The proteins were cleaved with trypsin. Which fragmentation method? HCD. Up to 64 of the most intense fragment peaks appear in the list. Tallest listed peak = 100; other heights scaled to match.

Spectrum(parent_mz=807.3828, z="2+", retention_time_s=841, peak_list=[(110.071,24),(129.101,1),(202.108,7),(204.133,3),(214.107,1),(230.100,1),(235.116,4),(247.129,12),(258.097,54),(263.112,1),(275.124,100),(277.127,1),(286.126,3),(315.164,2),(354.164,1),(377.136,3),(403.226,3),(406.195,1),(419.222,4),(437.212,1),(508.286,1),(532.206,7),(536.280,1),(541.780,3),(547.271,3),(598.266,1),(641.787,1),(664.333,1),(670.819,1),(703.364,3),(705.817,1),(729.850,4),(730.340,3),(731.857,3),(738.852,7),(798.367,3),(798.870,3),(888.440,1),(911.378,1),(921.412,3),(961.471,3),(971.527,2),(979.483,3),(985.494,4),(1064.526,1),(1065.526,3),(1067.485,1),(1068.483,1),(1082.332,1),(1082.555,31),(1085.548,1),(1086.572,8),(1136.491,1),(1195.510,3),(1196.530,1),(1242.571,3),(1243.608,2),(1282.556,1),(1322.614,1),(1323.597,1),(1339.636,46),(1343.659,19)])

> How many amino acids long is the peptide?
It contains 15 residues.

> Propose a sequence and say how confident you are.
* HHPC[+57.0215]PPGQGVQSQGK [very high, 99%]

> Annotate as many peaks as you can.
110.071,H immonium
129.101,y1-18
204.133,y2
235.116,internal HP
247.129,a2
275.124,b2
315.164,y3-17
354.164,b3-18
419.222,y4
437.212,internal PPGQG
532.206,b4
536.280,internal PPGQGV
541.780,y11(2+)
547.271,y5
598.266,b11(2+)
641.787,b12(2+)
703.364,y7
705.817,b13(2+)
729.850,y14-18(2+)
730.340,y14-17(2+)
738.852,y14(2+)
798.367,p-18(2+)
798.870,p-17(2+)
888.440,y9
911.378,b8
985.494,y10
1064.526,y11-18
1065.526,y11-17
1067.485,b10
1068.483,b10+i
1082.555,y11
1242.571,y12
1282.556,b12
1322.614,y13-17
1339.636,y13

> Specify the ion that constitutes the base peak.
What appears at m/z 275.124 is b2, namely the first 2 residues (HH), charge 1+.

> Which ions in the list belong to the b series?
b2, b4, b8, b10, b11, b12 and b13.

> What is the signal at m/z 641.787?
Assignment for m/z 641.787: b12(2+), i.e. the first 12 residues (HHPCPPGQGVQS), charge 2+.

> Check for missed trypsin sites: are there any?
None.